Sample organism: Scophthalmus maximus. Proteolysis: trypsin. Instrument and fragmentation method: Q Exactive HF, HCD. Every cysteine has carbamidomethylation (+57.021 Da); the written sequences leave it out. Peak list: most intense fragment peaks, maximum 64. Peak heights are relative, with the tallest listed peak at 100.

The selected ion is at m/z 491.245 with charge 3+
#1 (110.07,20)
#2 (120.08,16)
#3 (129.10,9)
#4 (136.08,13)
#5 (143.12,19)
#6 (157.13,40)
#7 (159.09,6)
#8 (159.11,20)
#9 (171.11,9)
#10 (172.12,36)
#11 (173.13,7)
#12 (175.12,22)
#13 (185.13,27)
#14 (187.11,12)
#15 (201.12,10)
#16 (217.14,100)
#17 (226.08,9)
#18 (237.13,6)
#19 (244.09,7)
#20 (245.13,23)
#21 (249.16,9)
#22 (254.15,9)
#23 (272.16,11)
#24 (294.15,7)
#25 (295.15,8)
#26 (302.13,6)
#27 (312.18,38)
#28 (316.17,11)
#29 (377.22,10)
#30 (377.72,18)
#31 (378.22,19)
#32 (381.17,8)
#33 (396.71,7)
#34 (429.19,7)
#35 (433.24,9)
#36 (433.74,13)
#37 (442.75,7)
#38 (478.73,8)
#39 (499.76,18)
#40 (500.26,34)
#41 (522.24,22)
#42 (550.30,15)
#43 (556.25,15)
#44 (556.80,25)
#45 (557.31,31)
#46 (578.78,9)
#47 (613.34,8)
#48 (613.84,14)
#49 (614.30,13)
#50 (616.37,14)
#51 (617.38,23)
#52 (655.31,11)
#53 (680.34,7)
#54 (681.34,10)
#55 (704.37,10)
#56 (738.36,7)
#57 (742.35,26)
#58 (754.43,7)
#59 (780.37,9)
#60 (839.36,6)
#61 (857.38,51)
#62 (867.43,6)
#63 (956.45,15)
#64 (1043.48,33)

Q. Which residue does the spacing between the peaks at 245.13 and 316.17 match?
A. The separation is 71.04, consistent with alanine (A) at residue mass 71.04.

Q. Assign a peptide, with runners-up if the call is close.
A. MIALSVDSVEDHR, confident, 99%

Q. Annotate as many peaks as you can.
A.
110.07  immonium H
157.13  IA-CO internal
159.11  SV-CO internal
173.13  LS-CO internal
175.12  y1
185.13  IA internal
187.11  SV internal
201.12  LS internal
217.14  a2
245.13  b2
254.15  ALS-H2O internal
272.16  ALS internal
295.15  y2-NH3
302.13  SVD internal
312.18  y2
316.17  b3
429.19  y7(2+)
478.73  y8(2+)
522.24  y9(2+)
556.25  y4
578.78  y10(2+)
614.30  y11(2+)
655.31  y5
742.35  y6
839.36  y7-H2O
857.38  y7
956.45  y8
1043.48  y9

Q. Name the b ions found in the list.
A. b2 and b3.